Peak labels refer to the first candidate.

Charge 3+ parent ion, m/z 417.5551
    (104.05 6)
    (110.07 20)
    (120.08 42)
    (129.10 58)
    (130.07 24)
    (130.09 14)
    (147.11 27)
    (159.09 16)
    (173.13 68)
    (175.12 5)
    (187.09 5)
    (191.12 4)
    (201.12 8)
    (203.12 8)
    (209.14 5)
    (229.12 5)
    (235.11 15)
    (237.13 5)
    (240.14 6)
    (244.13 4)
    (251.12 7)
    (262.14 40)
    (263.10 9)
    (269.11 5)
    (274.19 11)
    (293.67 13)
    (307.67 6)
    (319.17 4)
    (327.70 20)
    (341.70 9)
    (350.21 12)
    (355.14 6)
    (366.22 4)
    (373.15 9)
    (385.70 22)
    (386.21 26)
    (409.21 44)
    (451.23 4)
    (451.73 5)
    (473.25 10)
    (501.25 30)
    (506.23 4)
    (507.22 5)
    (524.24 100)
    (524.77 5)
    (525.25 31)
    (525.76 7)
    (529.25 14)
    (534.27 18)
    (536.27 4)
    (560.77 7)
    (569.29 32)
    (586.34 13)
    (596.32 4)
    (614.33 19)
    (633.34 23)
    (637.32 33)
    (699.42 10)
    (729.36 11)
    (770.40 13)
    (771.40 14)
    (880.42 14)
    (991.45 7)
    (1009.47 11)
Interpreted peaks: immonium F 120.08; y1-H2O 129.10; y1-NH3 130.09; y1 147.11; immonium W 159.09; LD-CO internal 201.12; LD internal 229.12; DF-CO internal 235.11; y2-H2O 244.13; y2 262.14; DF internal 263.10; b5(2+) 307.67; y5(2+) 319.17; EGW-H2O internal 355.14; EGW internal 373.15; y3 409.21; KEGW internal 501.25; y4-H2O 506.23; y4 524.24; y9-NH3(2+) 560.77; y9(2+) 569.29; a5 586.34; b5-H2O 596.32; b5 614.33; y5 637.32; y7 880.42; y8-H2O 991.45; y8 1009.47
Proposed peptides:
1. IKEGWLDFDK (prob. 99%)
Modifications: none | Elemental formula: C59H87N13O17 | Calculated monoisotopic mass: 1249.6343 Da | Bond coverage: 8 of 9 | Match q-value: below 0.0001 | From protein: Large ribosomal subunit protein uL1 (rplA, Q727D0) | Stretches of unproven order: G4-W5

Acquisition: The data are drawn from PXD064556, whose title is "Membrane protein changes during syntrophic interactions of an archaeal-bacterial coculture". Species listed for the study: Nitratidesulfovibrio vulgaris str. Hildenborough and Methanococcus maripaludis S2. The sample: material: whole cells; medium: CCMA medium, anaerobic, 37 °C; time: stationary phase. The protease here was trypsin. Setup: Orbitrap Exploris 480, HCD.